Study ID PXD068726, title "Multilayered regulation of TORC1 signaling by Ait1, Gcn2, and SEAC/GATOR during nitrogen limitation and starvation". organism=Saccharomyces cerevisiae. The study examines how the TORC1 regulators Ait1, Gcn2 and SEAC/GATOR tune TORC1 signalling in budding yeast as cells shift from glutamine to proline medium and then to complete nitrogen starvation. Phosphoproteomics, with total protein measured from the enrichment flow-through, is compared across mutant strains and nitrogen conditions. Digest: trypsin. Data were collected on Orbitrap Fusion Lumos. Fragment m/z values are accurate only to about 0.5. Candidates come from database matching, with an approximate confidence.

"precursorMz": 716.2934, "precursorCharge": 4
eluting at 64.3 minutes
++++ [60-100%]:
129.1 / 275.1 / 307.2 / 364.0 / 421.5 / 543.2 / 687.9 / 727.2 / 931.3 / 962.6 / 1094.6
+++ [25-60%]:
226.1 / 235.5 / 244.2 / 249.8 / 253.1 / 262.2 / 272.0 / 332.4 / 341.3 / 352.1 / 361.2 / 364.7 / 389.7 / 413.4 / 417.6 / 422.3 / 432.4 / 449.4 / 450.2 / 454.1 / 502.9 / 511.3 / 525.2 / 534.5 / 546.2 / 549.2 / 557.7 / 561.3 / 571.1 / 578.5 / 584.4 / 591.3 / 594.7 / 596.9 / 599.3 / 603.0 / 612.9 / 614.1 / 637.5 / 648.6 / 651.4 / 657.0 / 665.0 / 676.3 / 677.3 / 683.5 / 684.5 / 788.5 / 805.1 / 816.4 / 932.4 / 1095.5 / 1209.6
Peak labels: 262.2 [y2 +SR]; 432.4 [y4 +AV]; 561.3 [y5 +E]; 676.3 [y6 +D]; 249.8 [b4(2+)]; 307.2 [b5(2+) +D]; 727.2 [b6 +N]; 657.0 [b12(2+)]; 931.3 [y9-H3PO4]; 129.1 [a1]; 361.2 [y3 or b3]; 677.3 [y6 M+1]; 932.4 [y9-H3PO4 M+1]
Match: RGM(ox)HDNNGADLDDKDYGS(ph)EDEAVSR
Confidence: good
Other possibilities: RGM(ox)HDNNGADLDDKDY(ph)GSEDEAVSR - speculative
The site of the modification is ambiguous.
Modifications: oxidation on M3 and phosphorylation on S18 | Molecular formula: C109H169N36O51PS | Monoisotopic mass: 2861.1196 Da | Precursor mass error: +8.7 ppm | Explained intensity: 24% | From protein: Something about silencing protein 10 (SAS10, Q12136) | Protein positions: 460-484 | Taxon: Saccharomyces cerevisiae | Order not fixed by the main ion series: R1-H4, N7-D12, D13-E19, A22-V23, S24-R25